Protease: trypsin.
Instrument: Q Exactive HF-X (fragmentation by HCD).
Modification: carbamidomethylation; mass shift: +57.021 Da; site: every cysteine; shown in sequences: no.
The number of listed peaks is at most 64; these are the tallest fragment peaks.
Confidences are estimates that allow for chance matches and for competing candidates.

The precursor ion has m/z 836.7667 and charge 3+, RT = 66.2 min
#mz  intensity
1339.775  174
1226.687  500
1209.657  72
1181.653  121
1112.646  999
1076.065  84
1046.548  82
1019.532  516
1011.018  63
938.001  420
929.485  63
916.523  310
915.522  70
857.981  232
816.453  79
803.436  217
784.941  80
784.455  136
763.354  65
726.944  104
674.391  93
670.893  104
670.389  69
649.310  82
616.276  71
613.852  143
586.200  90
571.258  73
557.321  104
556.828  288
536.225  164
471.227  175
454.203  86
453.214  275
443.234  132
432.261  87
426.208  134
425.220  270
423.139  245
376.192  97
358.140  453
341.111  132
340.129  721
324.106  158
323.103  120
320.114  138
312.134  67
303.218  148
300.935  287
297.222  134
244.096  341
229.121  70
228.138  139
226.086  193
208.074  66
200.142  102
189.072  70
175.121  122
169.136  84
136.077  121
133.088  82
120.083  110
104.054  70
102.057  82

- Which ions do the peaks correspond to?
  175.121	y1
303.218	y2
432.261	y3
674.391	y5
803.436	y6
916.523	y7
1112.646	y9
556.828	y9^2+
1226.687	y10
613.852	y10^2+
1339.775	y11
670.389	y11^2+
784.455	y13^2+
857.981	y14^2+
938.001	y15^2+
1019.532	y16^2+
1076.065	y17^2+
244.096	b2
358.140	b3
471.227	b4
1209.657	y10-NH3
929.485	y15-NH3^2+
1011.018	y16-NH3^2+
226.086	b2-H2O
340.129	b3-H2O
341.111	b3-NH3
453.214	b4-H2O
454.203	b4-NH3
616.276	b5-H2O
102.057	a1
443.234	a4
200.142	NL-CO internal
228.138	NL internal
229.121	DL internal
324.106	YC internal
376.192	FDL internal
423.139	CFD internal
536.225	CFDL internal
586.200	YCFD internal
120.083	Imm-F
136.077	Imm-Y
670.893	y11^2+ M+1

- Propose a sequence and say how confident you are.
  ENNLYCFDLLNPVIEEIEKR (99%)

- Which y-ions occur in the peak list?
  y1, y2, y3, y5, y6, y7, y9, y10, y11, y13, y14, y15, y16 and y17.

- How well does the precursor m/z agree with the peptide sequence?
  A theoretical m/z of 836.7528 puts the error at +16.6 ppm.